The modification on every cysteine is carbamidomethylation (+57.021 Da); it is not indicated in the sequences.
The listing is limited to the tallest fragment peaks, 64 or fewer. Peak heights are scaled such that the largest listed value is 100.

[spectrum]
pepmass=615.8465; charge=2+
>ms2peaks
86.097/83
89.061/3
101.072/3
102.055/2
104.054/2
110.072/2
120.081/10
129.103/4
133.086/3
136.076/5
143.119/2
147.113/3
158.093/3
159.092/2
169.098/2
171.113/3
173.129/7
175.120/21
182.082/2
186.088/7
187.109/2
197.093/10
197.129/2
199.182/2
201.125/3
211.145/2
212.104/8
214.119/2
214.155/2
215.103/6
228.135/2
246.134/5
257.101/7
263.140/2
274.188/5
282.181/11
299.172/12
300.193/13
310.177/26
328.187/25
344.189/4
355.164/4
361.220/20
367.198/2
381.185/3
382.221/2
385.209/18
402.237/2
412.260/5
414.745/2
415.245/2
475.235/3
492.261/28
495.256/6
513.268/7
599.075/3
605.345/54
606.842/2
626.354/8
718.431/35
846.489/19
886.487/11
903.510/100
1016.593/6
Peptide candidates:
1. [+27.9949]-VSIGQIIMSVR	medium, 80%
2. VS[+27.9949]IGQIIMSVR	very low, 10%
Source protein: Uncharacterized protein (SMACR_05514, A0A8S8ZXK1)
Residues: 129-139
Species: Sordaria macrospora
Measured neutral mass: 1229.678 Da
Annotated peaks for the first candidate:
m/z 175.120: y1
m/z 274.188: y2
m/z 361.220: y3
m/z 492.261: y4
m/z 605.345: y5
m/z 718.431: y6
m/z 846.489: y7
m/z 903.510: y8
m/z 1016.593: y9
m/z 215.103: b2
m/z 328.187: b3
m/z 385.209: b4
m/z 513.268: b5
m/z 626.354: b6
m/z 158.093: y1-NH3
m/z 475.235: y4-NH3
m/z 414.745: y7-H2O^2
m/z 886.487: y8-NH3
m/z 197.093: b2-H2O
m/z 310.177: b3-H2O
m/z 367.198: b4-H2O
m/z 495.256: b5-H2O
m/z 187.109: a2
m/z 300.193: a3
m/z 606.842: parent-H2O^2
m/z 143.119: int. IG-CO
m/z 171.113: int. IG
m/z 173.129: int. SI-CO
m/z 186.088: int. GQ
m/z 201.125: int. SI
m/z 299.172: int. IGQ
m/z 86.097: imm L/I
m/z 101.072: imm Q
m/z 104.054: imm M

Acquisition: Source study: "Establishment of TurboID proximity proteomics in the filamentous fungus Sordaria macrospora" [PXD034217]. The sample comes from Sordaria macrospora. Experimental condition: material: mycelium; medium: Sordaria Westergaard's medium with 50 nM biotin and 40 mg/L arginine; time: 4 days growth; treatment: biotin boost 10 µM, 30 min; extract: biotin affinity purification (Strep-Tactin). Proteins were proteolysed with trypsin. Data acquired on Q Exactive HF. Where isotope peaks gave a fragment's charge, it was converted to its singly charged m/z.